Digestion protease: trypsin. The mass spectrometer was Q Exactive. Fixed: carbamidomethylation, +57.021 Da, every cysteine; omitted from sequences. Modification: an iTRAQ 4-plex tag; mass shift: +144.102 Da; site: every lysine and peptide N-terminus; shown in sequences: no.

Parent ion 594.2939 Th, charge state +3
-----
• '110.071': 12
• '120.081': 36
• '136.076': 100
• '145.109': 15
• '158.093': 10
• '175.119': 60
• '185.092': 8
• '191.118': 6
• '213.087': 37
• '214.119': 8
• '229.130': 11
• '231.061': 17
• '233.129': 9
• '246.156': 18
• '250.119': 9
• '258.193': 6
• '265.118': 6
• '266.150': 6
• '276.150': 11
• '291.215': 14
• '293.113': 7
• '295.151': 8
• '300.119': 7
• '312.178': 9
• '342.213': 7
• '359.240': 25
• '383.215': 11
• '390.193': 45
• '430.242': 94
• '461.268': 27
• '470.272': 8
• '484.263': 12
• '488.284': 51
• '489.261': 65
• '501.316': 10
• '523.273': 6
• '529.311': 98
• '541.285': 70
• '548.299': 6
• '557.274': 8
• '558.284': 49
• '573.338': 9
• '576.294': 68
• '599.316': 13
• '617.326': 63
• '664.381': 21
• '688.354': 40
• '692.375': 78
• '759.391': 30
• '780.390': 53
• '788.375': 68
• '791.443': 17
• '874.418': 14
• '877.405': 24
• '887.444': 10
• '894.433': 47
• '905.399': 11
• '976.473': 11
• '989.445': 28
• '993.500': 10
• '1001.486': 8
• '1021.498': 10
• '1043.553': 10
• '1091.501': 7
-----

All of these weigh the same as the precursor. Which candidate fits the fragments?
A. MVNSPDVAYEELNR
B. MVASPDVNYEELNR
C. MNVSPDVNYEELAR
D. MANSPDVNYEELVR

Candidate C.

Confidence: very high, 99%
Peak assignments: 136.076 [imm. Y], 576.294 [b4], 788.375 [b6], 489.261 [b3], 617.326 [y5], 175.119 [y1], 780.390 [y6], 488.284 [y4], 558.284 [b4-H2O], 894.433 [y7], 390.193 [b2], 213.087 [internal PD], 461.268 [a3], 359.240 [y3], 877.405 [y7-NH3], 246.156 [y2], 145.109 [intact tag], 599.316 [y5-H2O], 276.150 [b1], 229.130 [y2-NH3], 976.473 [y8-NH3], 993.500 [y8], 887.444 [b7], 158.093 [y1-NH3], 1001.486 [b8], 470.272 [y4-H2O], 185.092 [internal SP], 214.119 [internal NV], 293.113 [internal YE], 1091.501 [y9-NH3], 300.119 [internal SPD], 342.213 [y3-NH3], 265.118 [internal YE-CO], 548.299 [a4]